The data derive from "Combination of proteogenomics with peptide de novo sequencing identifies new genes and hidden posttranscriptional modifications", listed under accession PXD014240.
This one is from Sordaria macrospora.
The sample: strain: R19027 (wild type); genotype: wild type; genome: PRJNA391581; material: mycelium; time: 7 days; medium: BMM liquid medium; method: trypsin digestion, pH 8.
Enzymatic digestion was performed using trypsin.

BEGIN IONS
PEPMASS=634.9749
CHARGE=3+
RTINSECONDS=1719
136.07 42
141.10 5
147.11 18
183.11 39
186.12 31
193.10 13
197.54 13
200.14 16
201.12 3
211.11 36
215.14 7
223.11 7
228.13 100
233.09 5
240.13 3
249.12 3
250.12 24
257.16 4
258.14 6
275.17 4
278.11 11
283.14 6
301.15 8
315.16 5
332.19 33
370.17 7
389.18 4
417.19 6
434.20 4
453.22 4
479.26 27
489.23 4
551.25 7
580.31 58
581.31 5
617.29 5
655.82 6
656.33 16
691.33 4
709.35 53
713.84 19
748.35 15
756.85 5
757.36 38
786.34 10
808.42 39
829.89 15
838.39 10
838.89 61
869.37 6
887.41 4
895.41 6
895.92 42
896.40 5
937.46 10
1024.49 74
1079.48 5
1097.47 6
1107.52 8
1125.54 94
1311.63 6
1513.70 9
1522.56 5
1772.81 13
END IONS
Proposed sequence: INYSDGKTSEVETFGQK - 99%
Modifications: none; Molecular formula: C82H127N21O31; Mass error: +1.1 ppm; Intensity explained: 61%; Cleavages seen: 12 of 16; From protein: Amine oxidase (SMACR_05665, A0A8S8ZLH3); Protein positions: 762-778; Protein's organism: Sordaria macrospora; Observed mass: 1901.903 Da; Order taken from the database: Y3-K7
What each peak is: 147.11 (y1); 186.12 (internal GK); 200.14 (a2); 211.11 (b2-NH3); 228.13 (b2); 240.13 (y4²⁺); 249.12 (internal TF); 250.12 (internal NY-CO); 257.16 (y2-H2O); 258.14 (y2-NH3); 275.17 (y2); 278.11 (internal NY); 301.15 (internal DGK); 315.16 (y3-NH3); 332.19 (y3); 434.20 (internal TFGQ); 479.26 (y4); 580.31 (y5); 709.35 (y6); 748.35 (y14-NH3²⁺); 808.42 (y7); 838.39 (y15²⁺); 895.41 (y16²⁺); 937.46 (y8); 1024.49 (y9); 1125.54 (y10); 1772.81 (y16-NH3)